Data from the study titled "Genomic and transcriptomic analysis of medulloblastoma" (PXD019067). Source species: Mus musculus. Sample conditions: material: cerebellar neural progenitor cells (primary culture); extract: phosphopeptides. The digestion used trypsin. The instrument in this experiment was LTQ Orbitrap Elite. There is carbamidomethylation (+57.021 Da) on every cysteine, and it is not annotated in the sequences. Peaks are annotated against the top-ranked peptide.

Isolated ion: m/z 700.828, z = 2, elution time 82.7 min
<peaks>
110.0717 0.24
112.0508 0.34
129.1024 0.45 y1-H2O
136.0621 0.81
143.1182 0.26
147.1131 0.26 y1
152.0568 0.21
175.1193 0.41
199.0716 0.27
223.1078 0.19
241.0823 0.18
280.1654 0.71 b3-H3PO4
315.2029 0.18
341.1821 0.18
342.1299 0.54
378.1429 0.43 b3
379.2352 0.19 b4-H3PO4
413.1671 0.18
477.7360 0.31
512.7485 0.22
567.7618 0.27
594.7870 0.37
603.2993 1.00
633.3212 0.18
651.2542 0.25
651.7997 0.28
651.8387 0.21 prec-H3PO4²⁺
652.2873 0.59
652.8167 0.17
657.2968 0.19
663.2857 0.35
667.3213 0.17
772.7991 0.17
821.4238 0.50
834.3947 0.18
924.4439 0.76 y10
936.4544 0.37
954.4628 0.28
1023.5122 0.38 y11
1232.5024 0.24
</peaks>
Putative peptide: S(ph)PLVSYAASGGSPK
Confidence in the match: strong, 90%
Not ruled out: none close
Modified residues: phosphorylation on S1 | Elemental formula: C58H94N15O23P | Theoretical neutral mass: 1399.6385 Da | Bonds covered: 3 of 13 | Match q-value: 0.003 | From protein: Rho guanine nucleotide exchange factor 26 (Arhgef26, D3YYY8) | Protein's organism: Mus musculus | Measured neutral mass: 1399.641 Da | Residues the ladder does not order: S1-L3, S5-P13